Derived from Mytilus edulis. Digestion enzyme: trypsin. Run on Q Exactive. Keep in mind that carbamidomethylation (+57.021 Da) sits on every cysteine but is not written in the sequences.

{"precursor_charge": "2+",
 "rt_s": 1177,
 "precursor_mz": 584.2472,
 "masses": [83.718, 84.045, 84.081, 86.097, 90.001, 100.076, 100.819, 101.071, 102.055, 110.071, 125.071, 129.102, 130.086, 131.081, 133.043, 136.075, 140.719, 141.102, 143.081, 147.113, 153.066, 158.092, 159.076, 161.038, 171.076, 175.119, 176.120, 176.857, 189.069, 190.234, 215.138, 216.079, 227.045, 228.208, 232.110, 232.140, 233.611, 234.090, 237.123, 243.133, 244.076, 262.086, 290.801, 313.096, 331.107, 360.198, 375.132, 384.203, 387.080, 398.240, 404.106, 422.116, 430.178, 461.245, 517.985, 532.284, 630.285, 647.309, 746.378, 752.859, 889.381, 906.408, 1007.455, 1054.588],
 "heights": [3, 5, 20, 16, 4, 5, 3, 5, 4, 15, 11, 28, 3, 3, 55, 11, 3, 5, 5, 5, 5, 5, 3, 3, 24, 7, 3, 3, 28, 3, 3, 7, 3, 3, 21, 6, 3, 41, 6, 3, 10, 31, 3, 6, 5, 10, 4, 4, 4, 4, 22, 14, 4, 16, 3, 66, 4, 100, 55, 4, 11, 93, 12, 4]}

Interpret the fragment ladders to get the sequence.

The uncharged mass of the precursor at m/z 584.2472 (2+) is 1166.480 Da.

Take water plus a proton (19.018) as the start and read the y series from the C-terminus:
y1 175.119: +156.101 = R
y2 232.140: +57.021 = G
y3 360.198: +128.058 = Q
y4 461.245: +101.047 = T
y5 532.284: +71.039 = A
y6 647.309: +115.025 = D
y7 746.378: +99.069 = V
y8 906.408: +160.030 = C(+57.02)
y9 1007.455: +101.047 = T
Whole peptide (MH+) minus the last y ion: 160.03 = C(+57.02)

b ladder, read from the N-terminal end, beginning with a proton (1.007):
b2 262.086: +261.079 = maybe C(+57.02) + T, or M(+15.99) + N; order not shown
b3 422.116: +160.030 = C(+57.02)

Sequence matched: CTCVDATQGR (theoretical mass 1166.481 Da).

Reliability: secure
Ions assigned:
* 175.119 = y1
* 232.140 = y2
* 360.198 = y3
* 461.245 = y4
* 532.284 = y5
* 647.309 = y6
* 746.378 = y7
* 906.408 = y8
* 1007.455 = y9
* 262.086 = b2
* 422.116 = b3
* 158.092 = y1-NH3
* 630.285 = y6-NH3
* 889.381 = y8-NH3
* 244.076 = b2-H2O
* 404.106 = b3-H2O
* 133.043 = a1
* 234.090 = a2
* 375.132 = int CVD
* 84.045 = imm(Q-NH3)
* 101.071 = imm(Q)